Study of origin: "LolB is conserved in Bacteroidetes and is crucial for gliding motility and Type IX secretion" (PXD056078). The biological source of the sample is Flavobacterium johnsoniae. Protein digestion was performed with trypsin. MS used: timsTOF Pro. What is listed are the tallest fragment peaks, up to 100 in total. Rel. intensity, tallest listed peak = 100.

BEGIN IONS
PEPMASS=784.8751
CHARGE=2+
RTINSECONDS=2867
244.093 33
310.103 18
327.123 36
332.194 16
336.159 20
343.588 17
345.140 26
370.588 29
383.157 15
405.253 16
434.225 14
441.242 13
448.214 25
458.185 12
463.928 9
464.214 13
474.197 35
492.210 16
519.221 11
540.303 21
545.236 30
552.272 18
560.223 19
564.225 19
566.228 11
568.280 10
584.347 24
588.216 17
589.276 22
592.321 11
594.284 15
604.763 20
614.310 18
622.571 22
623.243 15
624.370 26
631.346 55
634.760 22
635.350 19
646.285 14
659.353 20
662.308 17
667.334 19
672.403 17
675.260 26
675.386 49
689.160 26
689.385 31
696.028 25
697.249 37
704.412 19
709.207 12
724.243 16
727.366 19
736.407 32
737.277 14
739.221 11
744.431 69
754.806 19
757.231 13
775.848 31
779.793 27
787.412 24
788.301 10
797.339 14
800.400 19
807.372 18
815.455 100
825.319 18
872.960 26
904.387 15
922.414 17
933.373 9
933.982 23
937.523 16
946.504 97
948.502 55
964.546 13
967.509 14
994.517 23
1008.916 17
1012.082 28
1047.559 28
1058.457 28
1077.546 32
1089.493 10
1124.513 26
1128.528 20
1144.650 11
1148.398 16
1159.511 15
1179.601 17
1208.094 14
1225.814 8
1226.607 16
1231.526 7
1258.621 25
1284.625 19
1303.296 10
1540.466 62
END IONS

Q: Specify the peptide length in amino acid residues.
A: Residues: 14.

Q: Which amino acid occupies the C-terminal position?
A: Lysine, symbol K.

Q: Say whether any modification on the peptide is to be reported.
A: No modifications to list.

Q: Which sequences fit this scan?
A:
1. DQTFMMAIGELNAK | high

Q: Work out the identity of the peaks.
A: b2 244.093, y3 332.194, b3 345.140, a4 464.214, b4-H2O 474.197, b4 492.210, y6-NH3 614.310, b5 623.243, y6 631.346, y13++ 727.366, b6-NH3 737.277, y7 744.431, a7 797.339, y8 815.455, b7 825.319, y9 946.504, y10 1077.546